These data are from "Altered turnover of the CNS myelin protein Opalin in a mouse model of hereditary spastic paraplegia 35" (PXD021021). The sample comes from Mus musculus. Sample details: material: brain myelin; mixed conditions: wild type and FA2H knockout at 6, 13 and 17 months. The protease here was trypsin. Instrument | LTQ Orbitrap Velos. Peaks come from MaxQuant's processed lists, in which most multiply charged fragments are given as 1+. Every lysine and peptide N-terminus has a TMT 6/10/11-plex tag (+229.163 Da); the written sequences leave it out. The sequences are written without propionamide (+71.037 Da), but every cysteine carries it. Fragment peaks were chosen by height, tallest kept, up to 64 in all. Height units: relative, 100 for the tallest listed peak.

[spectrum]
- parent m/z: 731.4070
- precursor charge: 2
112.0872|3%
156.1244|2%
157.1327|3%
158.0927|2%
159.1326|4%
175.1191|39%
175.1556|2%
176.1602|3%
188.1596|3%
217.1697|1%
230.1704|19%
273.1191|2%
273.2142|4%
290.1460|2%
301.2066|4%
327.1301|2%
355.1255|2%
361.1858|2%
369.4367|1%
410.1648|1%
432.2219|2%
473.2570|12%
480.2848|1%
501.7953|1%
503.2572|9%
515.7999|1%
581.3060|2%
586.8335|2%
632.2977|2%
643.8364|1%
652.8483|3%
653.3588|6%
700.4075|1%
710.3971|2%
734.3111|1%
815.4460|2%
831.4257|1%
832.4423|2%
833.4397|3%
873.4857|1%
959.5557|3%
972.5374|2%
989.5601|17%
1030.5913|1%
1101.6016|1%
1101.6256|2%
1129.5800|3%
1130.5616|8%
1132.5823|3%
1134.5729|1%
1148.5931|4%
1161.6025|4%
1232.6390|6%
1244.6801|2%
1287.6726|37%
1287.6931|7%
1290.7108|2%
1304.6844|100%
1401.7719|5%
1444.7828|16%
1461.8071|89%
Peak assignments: R-NH3 immonium at 112.0872; y1-NH3 at 158.0927; y1 at 175.1191; intact tag at 230.1704; y2-NH3 at 273.1191; a1 at 273.2142; y2 at 290.1460; b1 at 301.2066; y3 at 361.1858; y4 at 432.2219; b3 at 473.2570; b5(2+) at 480.2848; y5 at 503.2572; b6(2+) at 515.7999; y9(2+) at 581.3060; b8(2+) at 586.8335; y6 at 632.2977; b5 at 959.5557; y7-NH3 at 972.5374; y7 at 989.5601; b6 at 1030.5913; b7 at 1101.6256; y9 at 1161.6025; b9 at 1287.6931; prec at 1461.8071
Proposed sequence: AGDKEAAADR
Confidence: 0.99
Runners-up: none found
PTMs: only the fixed ones
Monoisotopic mass: 1460.7989 Da
Share of listed intensity explained: 50%
Cleavages seen: 8 of 9
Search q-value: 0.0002
From protein: Contactin-2 (Cntn2, Q61330)
Protein positions: 856-865
Taxon: Mus musculus
Stretches of unproven order: G2-D3